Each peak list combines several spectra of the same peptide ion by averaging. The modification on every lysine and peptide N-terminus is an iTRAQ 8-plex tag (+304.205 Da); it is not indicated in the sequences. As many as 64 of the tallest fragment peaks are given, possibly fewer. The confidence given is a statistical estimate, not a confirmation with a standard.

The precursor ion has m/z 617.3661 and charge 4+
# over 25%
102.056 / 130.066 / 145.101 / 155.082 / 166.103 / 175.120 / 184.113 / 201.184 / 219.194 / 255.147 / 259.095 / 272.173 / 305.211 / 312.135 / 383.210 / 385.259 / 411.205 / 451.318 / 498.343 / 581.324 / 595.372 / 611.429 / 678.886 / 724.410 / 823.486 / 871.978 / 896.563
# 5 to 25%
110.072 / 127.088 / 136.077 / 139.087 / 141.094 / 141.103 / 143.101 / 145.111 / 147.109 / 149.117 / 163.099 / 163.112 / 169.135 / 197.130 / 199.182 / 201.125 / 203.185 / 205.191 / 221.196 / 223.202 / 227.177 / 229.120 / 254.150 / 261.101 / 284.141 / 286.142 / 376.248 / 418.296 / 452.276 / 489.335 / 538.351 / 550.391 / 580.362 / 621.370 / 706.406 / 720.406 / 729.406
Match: FEVEKDTIGDIIILPR
How sure: 99%
Mods: only the fixed ones; Calculated mass: 2465.4355 Da; Matched intensity: 29%; Organism: Escherichia coli
Peak labels: 102.06 (imm. E); 175.12 (y1); 255.15 (y2-17); 272.17 (y2); 286.14 (internal IGD); 305.21 (cleaved tag); 385.26 (y3); 452.28 (b1); 498.34 (y4); 581.32 (b2); 611.43 (y5); 621.37 (b5(2+)); 678.89 (b6(2+)); 720.41 (b7-18(2+)); 729.41 (b7(2+)); 871.98 (b10(2+)); 896.56 (y8)

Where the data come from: Sample species: Escherichia coli. The fragments were produced by HCD.